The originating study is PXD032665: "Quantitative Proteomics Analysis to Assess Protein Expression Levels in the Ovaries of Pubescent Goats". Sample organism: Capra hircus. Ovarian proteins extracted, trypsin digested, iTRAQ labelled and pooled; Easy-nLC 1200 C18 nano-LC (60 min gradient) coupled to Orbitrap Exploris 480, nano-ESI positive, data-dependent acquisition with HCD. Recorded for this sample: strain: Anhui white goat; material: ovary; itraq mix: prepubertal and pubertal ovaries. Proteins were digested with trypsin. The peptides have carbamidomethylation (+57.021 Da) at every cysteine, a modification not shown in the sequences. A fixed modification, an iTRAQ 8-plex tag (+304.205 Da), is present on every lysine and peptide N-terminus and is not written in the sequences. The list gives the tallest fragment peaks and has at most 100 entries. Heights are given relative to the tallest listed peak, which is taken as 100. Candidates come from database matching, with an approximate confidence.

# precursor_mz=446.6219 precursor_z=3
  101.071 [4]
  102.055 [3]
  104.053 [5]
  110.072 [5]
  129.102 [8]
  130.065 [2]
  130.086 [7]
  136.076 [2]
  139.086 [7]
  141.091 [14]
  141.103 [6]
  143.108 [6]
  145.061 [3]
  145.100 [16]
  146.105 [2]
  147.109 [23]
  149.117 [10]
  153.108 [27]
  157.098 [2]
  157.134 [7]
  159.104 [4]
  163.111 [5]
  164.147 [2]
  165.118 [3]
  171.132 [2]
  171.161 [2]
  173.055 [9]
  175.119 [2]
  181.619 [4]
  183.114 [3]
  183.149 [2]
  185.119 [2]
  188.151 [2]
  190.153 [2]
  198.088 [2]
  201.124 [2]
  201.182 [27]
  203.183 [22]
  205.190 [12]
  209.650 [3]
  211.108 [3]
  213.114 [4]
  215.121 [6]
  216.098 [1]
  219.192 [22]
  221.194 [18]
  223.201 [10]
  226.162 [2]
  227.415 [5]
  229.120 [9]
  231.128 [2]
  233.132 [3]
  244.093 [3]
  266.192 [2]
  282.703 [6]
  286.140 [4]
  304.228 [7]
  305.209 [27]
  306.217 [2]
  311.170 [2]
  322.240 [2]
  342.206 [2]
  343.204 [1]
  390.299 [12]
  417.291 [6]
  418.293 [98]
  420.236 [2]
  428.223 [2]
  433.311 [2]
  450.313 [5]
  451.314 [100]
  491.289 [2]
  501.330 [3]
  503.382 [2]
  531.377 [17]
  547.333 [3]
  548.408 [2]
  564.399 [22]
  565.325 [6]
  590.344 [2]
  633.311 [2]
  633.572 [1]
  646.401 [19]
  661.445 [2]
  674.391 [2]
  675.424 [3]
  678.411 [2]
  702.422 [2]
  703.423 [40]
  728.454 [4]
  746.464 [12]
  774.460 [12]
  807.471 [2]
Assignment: LLDGALK (high, 98%)
Modifications: only the fixed ones
Chemical formula: C47[13C]14H108N14[15N]2O16
Calculated monoisotopic mass: 1336.8540 Da
Mass error: -7.5 ppm
Neutral mass: 1336.844 Da
Stretches of unproven order: none
Peak identities: 145.061: internal DG-CO, 173.055: internal DG, 226.162: y1²⁺, 244.093: internal DGA, 282.703: y2²⁺, 305.209: intact tag, 390.299: a1, 418.293: b1, 451.314: y1, 503.382: a2, 531.377: b2, 564.399: y2, 646.401: b3, 675.424: y4-NH3, 703.423: b4, 746.464: a5, 774.460: b5